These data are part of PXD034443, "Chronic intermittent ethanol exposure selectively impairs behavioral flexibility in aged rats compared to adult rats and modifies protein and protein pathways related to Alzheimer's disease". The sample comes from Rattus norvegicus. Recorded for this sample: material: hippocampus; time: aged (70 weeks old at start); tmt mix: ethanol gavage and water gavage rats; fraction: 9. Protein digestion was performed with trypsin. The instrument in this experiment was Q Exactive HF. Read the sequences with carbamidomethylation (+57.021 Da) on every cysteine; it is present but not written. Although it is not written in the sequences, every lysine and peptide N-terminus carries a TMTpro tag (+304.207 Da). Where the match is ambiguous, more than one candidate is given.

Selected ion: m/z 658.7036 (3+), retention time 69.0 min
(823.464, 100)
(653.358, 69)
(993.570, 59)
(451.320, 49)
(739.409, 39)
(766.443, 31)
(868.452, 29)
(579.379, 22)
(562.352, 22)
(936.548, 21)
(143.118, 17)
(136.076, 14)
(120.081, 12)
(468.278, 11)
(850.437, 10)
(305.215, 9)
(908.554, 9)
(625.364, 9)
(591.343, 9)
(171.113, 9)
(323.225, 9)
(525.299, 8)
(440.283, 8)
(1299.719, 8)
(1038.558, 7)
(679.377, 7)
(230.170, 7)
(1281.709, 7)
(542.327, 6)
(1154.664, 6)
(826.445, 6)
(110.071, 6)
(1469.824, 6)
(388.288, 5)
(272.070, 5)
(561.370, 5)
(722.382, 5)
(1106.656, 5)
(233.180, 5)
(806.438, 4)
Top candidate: YGQLGLGIECQK
Conf.: 99%
Runners-up: none close
Chemical formula: C75[13C]14H146N18[15N]4O25S; Theoretical neutral mass: 1973.0901 Da; Mass error: -0.6 ppm; Matched intensity: 85%; Bond coverage: 11 of 11; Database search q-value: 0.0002; Observed mass: 1973.089 Da; Residues the ladder does not order: none
Fragment assignments:
451.32	y1 +K
579.38	y2 +Q
739.41	y3 +C
868.45	y4 +E
1038.56	y6 +GI
468.28	b1 +Y
525.30	b2 +G
653.36	b3 +Q
766.44	b4 +L
823.46	b5 +G
936.55	b6 +L
993.57	b7 +G
1106.66	b8 +I
561.37	y2-H2O
562.35	y2-NH3
722.38	y3-NH3
850.44	y4-H2O
806.44	b5-NH3
440.28	a1
625.36	a3
908.55	a6
143.12	int. LG-CO
171.11	int. LG
136.08	imm(Y)
305.22	cleaved tag